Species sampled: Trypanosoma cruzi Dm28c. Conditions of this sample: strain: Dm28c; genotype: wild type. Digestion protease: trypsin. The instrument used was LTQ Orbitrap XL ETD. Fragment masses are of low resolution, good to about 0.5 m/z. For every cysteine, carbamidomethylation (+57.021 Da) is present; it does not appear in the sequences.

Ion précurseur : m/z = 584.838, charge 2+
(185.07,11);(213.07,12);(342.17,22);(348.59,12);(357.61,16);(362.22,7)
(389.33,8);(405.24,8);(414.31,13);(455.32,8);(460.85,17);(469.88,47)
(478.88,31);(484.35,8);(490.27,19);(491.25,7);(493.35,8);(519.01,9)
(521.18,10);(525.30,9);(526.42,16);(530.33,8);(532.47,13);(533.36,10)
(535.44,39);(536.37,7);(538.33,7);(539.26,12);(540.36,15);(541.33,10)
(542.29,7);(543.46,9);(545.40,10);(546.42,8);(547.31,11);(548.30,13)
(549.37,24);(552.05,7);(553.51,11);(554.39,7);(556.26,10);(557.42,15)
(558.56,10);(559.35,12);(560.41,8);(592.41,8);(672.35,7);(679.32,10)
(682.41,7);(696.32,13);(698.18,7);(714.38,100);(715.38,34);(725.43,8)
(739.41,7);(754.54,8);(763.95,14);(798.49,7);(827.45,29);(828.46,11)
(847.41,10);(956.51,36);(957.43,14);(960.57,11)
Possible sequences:
  VLELHSTTLR, probability 99%
Formula: C51H89N15O16
Calculated monoisotopic mass: 1167.6612 Da
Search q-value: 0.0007
Protein match: Calcium-transporting ATPase (TCDM_06126, V5BLM1)
Residues: 166-175
Protein's organism: Trypanosoma cruzi
Annotation:
714.38	y6
469.88	y8-H2O++
535.44	y9++
956.51	y8
715.38	y6 M+1
478.88	y8++
827.45	y7
342.17	b3
490.27	y4
957.43	y8 M+1
414.31	y7++
696.32	y6-H2O
559.35	y5-H2O
213.07	b2
185.07	a2
828.46	y7 M+1
679.32	b6
592.41	b5
455.32	b4
389.33	y3
491.25	y4 M+1